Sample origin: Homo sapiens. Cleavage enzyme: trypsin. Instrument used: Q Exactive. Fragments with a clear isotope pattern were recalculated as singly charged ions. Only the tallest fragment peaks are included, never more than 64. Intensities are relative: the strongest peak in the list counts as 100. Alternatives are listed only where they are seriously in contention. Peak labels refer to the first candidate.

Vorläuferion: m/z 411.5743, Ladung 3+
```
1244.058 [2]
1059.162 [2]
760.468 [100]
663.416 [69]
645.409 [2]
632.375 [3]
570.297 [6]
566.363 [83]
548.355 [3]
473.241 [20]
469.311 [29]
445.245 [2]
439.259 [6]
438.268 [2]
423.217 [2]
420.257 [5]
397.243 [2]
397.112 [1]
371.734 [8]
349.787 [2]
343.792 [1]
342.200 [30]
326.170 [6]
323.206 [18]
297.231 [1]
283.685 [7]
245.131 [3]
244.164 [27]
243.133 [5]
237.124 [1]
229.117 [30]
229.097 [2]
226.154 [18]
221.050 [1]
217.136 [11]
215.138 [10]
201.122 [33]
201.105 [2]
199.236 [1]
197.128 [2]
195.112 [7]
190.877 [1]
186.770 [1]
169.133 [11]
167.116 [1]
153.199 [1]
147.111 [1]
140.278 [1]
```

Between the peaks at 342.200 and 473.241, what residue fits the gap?
The residue mass of methionine (M) is 131.040, which matches the gap of 131.041.

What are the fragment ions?
147.111 -> y1+, 244.164 -> y2+, 469.311 -> y4+, 566.363 -> y5+, 283.685 -> y5++, 663.416 -> y6+, 760.468 -> y7+, 229.117 -> b2+, 342.200 -> b3+, 473.241 -> b4+, 570.297 -> b5+, 226.154 -> y2-H2O+, 201.122 -> a2+, 445.245 -> a4+, 167.116 -> int. PP-CO, 195.112 -> int. PP, 201.105 -> int. MP-CO, 215.138 -> int. EI-CO, 217.136 -> int. IM-CO, 229.097 -> int. MP, 243.133 -> int. EI, 245.131 -> int. IM, 323.206 -> int. PPK, 420.257 -> int. PPPK

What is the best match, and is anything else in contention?
  VEIMPPPPKPK (prob. 0.99)

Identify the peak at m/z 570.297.
For m/z 570.297, the assignment is b5+: the first 5 residues (VEIMP), charge 1+.

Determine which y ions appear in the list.
y1, y2, y4, y5, y6 and y7.

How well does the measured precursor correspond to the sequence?
Error +1.0 ppm vs. calculated m/z 411.5739.